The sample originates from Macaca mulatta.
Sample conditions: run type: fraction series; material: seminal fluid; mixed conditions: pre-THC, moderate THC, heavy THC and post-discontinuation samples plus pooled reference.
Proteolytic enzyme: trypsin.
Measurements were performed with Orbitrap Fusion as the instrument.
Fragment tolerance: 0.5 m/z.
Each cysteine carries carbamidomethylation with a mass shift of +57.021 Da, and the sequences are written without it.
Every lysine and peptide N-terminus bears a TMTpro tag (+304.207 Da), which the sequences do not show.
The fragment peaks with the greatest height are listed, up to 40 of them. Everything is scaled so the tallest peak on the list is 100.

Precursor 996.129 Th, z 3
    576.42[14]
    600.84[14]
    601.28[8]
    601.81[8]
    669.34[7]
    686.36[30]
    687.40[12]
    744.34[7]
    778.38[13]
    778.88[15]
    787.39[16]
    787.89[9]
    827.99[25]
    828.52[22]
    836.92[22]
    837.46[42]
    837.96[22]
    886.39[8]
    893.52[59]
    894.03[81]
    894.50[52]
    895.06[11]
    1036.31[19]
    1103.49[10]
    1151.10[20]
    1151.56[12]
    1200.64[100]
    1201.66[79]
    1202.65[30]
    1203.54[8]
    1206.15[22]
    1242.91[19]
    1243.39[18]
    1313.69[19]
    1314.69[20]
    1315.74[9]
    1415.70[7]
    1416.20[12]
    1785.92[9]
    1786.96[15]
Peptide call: RDPCGCYSVSSVLPGCAEPWNNR isolated at M+1
Chance of being right: 35%
Competing matches: none
Observed mass: 2985.365 Da (M+1 peak)
Identified fragments: 686.36 = y_5; 886.39 = y_7; 1103.49 = y_9; 1200.64 = y_10; 600.84 = y_10++; 1313.69 = y_11; 576.42 = b_2; 787.39 = b_11++; 836.92 = b_12++; 1785.92 = b_13; 893.52 = b_13++; 669.34 = y_5-NH3; 778.38 = b_11-H2O++; 827.99 = b_12-H2O++; 687.40 = y_5 iso1; 1201.66 = y_10 iso1; 1314.69 = y_11 iso1